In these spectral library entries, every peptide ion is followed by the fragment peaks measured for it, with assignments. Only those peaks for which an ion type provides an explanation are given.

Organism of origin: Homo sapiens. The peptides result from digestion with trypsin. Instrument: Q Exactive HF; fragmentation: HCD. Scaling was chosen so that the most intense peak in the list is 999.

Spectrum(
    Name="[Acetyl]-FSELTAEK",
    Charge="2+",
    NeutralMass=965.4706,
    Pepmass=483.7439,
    mz_values=[120.081, 129.103, 130.087, 147.113, 162.092, 249.124, 258.145, 259.109, 276.157, 277.120, 347.192, 388.151, 448.241, 561.326, 672.357, 690.369, 777.401],
    intensity_values=[340, 284, 170, 241, 999, 151, 123, 129, 100, 62, 141, 51, 182, 160, 56, 183, 250],
    label=["imm. F", "y1-H2O+", "y1-NH3+", "y1+", "a1+", "a2+", "y2-H2O+", "b2-H2O+", "y2+", "b2+", "y3+", "b3-H2O+", "y4+", "y5+", "y6-H2O+", "y6+", "y7+"]
)
Match confidence: probable

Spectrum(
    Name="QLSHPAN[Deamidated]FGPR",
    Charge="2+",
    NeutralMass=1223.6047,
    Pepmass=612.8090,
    mz_values=[110.072, 120.081, 175.119, 214.155, 224.140, 242.151, 449.218, 476.263, 591.289, 603.803, 604.304, 759.380, 983.472],
    intensity_values=[649, 999, 249, 127, 93, 80, 167, 859, 233, 128, 196, 775, 170],
    label=["imm. H", "imm. F", "y1+", "a2+", "b2-H2O+", "b2+", "b4-NH3+", "y4+", "y5+", "precursor-H2O++", "precursor-NH3++", "y7+", "y9+"]
)
Match confidence: secure